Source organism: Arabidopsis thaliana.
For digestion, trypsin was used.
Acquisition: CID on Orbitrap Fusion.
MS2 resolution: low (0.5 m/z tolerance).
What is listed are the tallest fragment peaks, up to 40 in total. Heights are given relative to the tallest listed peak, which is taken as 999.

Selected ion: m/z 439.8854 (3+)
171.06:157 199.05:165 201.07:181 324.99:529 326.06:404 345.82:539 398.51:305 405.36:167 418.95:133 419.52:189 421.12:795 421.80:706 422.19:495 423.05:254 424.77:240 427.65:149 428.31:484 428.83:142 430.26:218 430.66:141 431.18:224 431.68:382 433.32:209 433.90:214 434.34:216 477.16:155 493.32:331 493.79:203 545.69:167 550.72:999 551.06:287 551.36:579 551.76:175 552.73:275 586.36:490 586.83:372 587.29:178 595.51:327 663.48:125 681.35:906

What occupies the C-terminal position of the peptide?
Residue: lysine (K).

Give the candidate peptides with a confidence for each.
1. GC[Carbamidomethyl]DHLRDVFAK [secure, 99%]

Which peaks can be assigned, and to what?
201.07 y2-NH3+ or b2-NH3+
421.12 y10+++
424.77 y7++
427.65 b7++
433.90 parent-H2O+++
477.16 b8++
493.32 y8++
550.72 b9++ or y9++
586.36 b10++

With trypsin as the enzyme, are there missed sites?
Missed sites: 1, after R6.

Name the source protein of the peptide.
L-ascorbate peroxidase 1, cytosolic (APX1, Q05431), residues 137 to 147 (other genes whose proteins hold it: 1).